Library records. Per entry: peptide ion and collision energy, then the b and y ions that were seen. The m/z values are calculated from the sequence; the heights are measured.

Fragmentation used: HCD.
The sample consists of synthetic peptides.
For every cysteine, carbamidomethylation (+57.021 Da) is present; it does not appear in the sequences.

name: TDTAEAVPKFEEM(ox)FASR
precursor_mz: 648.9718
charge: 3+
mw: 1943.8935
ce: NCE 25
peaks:
[175.119 8] (y1+)
[217.082 344] (b2+)
[240.632 2] (y4++)
[262.151 11] (y2+)
[314.150 5] (y5++)
[318.130 155] (b3+)
[333.188 21] (y3+)
[378.671 6] (y6++)
[389.167 62] (b4+)
[443.192 2] (y7++)
[480.257 31] (y4+)
[516.726 13] (y8++)
[518.209 63] (b5+)
[580.774 31] (y9++)
[589.246 59] (b6+)
[595.290 2] (b11++)
[627.292 32] (y5+)
[629.300 999] (y10++)
[659.812 3] (b12++)
[678.834 271] (y11++)
[688.315 43] (b7+)
[714.353 519] (y12++)
[756.334 27] (y6+)
[778.874 657] (y13++)
[785.368 2] (b8+)
[806.864 2] (b14++)
[814.393 409] (y14++)
[864.917 483] (y15++)
[885.377 24] (y7+)
[922.430 71] (y16++)
[1032.446 50] (y8+)
[1160.541 6] (y9+)
[1189.573 3] (b11+)
[1257.593 77] (y10+)
[1318.616 2] (b12+)
[1356.662 2] (y11+)

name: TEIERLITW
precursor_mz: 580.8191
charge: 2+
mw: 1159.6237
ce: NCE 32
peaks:
[205.097 610] (y1+)
[231.098 624] (b2+)
[306.145 759] (y2+)
[315.166 35] (b5++)
[344.182 31] (b3+)
[371.708 55] (b6++)
[428.250 11] (b7++)
[465.774 8] (y7++)
[473.224 8] (b4+)
[478.774 17] (b8++)
[629.325 187] (b5+)
[688.414 113] (y5+)
[742.409 330] (b6+)
[817.457 365] (y6+)
[855.493 650] (b7+)
[930.541 999] (y7+)
[956.541 318] (b8+)
[1059.583 60] (y8+)

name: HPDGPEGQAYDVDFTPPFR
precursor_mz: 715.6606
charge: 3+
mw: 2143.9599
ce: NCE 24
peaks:
[175.119 107] (y1+)
[235.119 67] (b2+)
[258.650 268] (y4++)
[309.174 28] (y5++)
[409.675 117] (b8++)
[419.240 62] (y3+)
[445.194 282] (b9++)
[516.293 901] (y4+)
[526.725 81] (b10++)
[584.239 265] (b11++)
[617.341 999] (y5+)
[628.801 45] (y10++)
[633.263 102] (b6+)
[633.773 115] (b12++)
[691.286 146] (b13++)
[764.409 256] (y6+)
[815.344 122] (b15++)
[818.343 244] (b8+)
[879.436 436] (y7+)
[889.380 325] (b9+)
[978.504 111] (y8+)
[1052.443 81] (b10+)
[1093.531 135] (y9+)
[1167.470 171] (b11+)
[1256.595 50] (y10+)
[1266.539 51] (b12+)
[1381.566 87] (b13+)

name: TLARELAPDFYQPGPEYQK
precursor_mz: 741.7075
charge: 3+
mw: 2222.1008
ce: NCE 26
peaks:
[147.113 21] (y1+)
[215.139 15] (b2+)
[275.171 16] (y2+)
[332.669 3] (y5++)
[361.179 4] (y6++)
[378.224 3] (b7++)
[409.706 313] (y7++)
[438.235 29] (y3+)
[442.277 4] (b4+)
[473.735 15] (y8++)
[484.264 26] (b9++)
[555.267 5] (y9++)
[557.798 153] (b10++)
[571.320 5] (b5+)
[639.330 90] (b11++)
[664.330 48] (y5+)
[684.404 79] (b6+)
[703.359 59] (b12++)
[721.352 75] (y6+)
[734.841 48] (y12++)
[751.886 4] (b13++)
[755.441 375] (b7+)
[770.359 9] (y13++)
[818.404 999] (y7+)
[946.463 48] (y8+)
[967.521 160] (b9+)
[1004.992 19] (y17++)
[1109.526 35] (y9+)
[1114.589 256] (b10+)
[1256.595 5] (y10+)
[1277.652 112] (b11+)
[1405.711 98] (b12+)

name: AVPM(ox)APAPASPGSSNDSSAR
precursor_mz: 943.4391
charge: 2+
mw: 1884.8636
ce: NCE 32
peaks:
[171.113 21] (b2+)
[175.119 51] (y1+)
[268.166 18] (b3+)
[415.201 52] (b4+)
[420.220 380] (y4+)
[486.238 145] (b5+)
[489.218 66] (y10++)
[532.734 33] (y11++)
[535.247 26] (y5+)
[583.291 19] (b6+)
[616.779 262] (y13++)
[649.290 25] (y6+)
[654.328 35] (b7+)
[700.824 201] (y15++)
[736.342 203] (y16++)
[823.354 25] (y8+)
[858.386 564] (y18++)
[880.375 74] (y9+)
[977.428 650] (y10+)
[1064.460 248] (y11+)
[1135.497 63] (y12+)
[1232.550 883] (y13+)
[1303.587 132] (y14+)
[1400.640 999] (y15+)
[1471.677 209] (y16+)

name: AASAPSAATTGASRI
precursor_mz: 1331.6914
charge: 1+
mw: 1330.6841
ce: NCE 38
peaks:
[143.081 279] (b2+)
[230.114 999] (b3+)
[301.151 590] (b4+)
[398.203 618] (b5+)
[485.235 480] (b6+)
[503.294 704] (y5+)
[556.273 582] (b7+)
[604.341 365] (y6+)
[776.426 329] (y8+)
[1031.548 405] (y11+)
[1200.597 902] (b14+)

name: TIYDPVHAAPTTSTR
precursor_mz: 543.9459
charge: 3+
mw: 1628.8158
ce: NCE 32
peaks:
[175.119 54] (y1+)
[215.139 366] (b2+)
[331.677 28] (y6++)
[464.246 33] (y4+)
[471.244 882] (y9++)
[520.778 66] (y10++)
[565.294 46] (y5+)
[569.304 943] (y11++)
[626.818 238] (y12++)
[662.347 575] (y6+)
[689.350 57] (b6+)
[708.349 999] (y13++)
[733.384 517] (y7+)
[764.891 68] (y14++)
[804.421 675] (y8+)
[941.480 441] (y9+)
[1040.548 49] (y10+)
[1137.601 54] (y11+)

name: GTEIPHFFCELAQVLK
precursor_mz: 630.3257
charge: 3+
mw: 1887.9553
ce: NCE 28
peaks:
[147.113 123] (y1+)
[159.076 175] (b2+)
[288.119 142] (b3+)
[487.324 79] (y4+)
[558.361 181] (y5+)
[671.445 131] (y6+)
[696.361 214] (y11++)
[744.887 999] (y12++)
[800.488 100] (y7+)
[801.429 356] (y13++)
[865.950 657] (y14++)
[960.518 122] (y8+)
[1107.587 118] (y9+)
[1254.655 96] (y10+)

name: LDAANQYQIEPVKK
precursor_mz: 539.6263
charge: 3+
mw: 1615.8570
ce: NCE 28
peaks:
[147.113 116] (y1+)
[229.118 380] (b2+)
[275.208 50] (y2+)
[300.155 96] (b3+)
[371.193 28] (b4+)
[471.329 223] (y4+)
[502.792 38] (y8++)
[566.822 26] (y9++)
[600.372 85] (y5+)
[613.294 175] (b6+)
[659.362 286] (y11++)
[694.880 999] (y12++)
[713.456 139] (y6+)
[752.394 852] (y13++)
[841.514 115] (y7+)
[1004.578 91] (y8+)